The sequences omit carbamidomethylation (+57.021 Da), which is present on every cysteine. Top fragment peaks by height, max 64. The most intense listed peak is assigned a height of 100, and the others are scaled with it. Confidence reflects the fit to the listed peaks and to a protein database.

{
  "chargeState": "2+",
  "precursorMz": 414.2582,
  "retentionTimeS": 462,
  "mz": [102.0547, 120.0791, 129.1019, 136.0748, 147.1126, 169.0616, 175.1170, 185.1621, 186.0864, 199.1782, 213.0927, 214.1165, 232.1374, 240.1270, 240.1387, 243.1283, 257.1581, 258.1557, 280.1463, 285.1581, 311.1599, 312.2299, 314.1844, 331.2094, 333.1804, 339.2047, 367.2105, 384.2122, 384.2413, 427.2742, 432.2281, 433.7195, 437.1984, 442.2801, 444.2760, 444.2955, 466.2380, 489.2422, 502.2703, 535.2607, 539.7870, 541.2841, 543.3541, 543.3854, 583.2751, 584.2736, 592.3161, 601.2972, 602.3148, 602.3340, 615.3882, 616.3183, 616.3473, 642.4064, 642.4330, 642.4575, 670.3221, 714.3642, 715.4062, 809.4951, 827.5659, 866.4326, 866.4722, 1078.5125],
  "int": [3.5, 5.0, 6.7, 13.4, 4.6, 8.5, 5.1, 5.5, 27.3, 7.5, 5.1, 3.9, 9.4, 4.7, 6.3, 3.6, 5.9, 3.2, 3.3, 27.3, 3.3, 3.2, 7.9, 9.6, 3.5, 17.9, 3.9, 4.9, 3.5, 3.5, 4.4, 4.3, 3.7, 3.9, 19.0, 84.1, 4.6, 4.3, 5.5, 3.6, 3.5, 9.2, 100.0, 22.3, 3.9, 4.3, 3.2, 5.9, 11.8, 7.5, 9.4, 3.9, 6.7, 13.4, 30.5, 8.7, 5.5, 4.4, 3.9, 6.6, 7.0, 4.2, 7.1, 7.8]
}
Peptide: ANVVIVGR
Confidence: confident
Chemical formula: C36H66N12O10
Calculated monoisotopic mass: 826.5025 Da
Organism: Strongyloides stercoralis
Precursor neutral mass: 826.502 Da
Order not shown by the fragments: A1-N2
Peak assignments:
y1 175.1170
y2 232.1374
y3 331.2094
y4 444.2955
y5 543.3541
y6 642.4330
b2 186.0864
b3 285.1581
y3-NH3 314.1844
y4-NH3 427.2742
b2-NH3 169.0616
a3 257.1581
int NV 214.1165
int VVI 312.2299

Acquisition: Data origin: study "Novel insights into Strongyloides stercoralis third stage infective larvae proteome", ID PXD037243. Taxon: Strongyloides stercoralis. Recorded for this sample: material: infective third-stage larvae (iL3); time: 3 days agar plate culture; extract: RapiGest SF in TEAB lysate, tryptic digest. Digest: trypsin. Spectra from TripleTOF 5600.